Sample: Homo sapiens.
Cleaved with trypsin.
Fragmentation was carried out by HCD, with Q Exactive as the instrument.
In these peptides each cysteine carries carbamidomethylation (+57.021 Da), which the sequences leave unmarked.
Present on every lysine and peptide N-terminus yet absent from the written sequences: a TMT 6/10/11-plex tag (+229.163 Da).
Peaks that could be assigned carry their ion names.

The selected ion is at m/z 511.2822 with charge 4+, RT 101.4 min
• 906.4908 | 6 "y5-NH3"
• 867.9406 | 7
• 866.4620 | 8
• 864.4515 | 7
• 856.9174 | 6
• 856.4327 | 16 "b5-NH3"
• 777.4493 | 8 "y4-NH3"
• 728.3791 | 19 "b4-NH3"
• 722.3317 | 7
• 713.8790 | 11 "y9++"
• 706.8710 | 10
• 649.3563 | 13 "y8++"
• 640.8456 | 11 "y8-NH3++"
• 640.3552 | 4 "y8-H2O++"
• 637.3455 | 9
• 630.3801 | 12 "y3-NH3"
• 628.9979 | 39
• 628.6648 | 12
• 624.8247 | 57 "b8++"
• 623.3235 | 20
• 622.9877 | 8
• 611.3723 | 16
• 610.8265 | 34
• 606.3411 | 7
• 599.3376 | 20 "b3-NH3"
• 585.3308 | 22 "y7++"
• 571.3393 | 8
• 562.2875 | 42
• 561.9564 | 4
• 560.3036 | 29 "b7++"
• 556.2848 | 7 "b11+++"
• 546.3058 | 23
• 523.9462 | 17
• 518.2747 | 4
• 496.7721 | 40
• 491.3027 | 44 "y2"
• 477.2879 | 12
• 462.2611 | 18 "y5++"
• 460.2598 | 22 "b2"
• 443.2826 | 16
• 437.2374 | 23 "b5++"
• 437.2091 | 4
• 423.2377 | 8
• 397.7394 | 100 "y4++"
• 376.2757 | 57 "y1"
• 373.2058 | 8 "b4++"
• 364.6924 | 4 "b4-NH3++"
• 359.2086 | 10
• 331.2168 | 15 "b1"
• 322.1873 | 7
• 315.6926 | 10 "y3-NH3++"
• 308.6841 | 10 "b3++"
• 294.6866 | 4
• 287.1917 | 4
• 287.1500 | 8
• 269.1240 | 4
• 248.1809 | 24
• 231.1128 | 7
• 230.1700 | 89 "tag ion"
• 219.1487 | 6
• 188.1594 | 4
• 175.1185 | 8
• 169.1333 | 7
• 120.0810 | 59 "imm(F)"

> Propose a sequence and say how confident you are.
TEREQFVEFRDK, probability 99%

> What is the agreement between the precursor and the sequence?
Computed m/z 511.2822, giving -0.1 ppm error.

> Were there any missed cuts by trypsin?
After R3 and R10; 2 in total.

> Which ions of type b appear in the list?
b1, b2, b3, b4, b5, b7, b8 and b11.

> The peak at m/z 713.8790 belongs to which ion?
That's y9++ at m/z 713.8790, in other words the last 9 residues (EQFVEFRDK), charge 2+.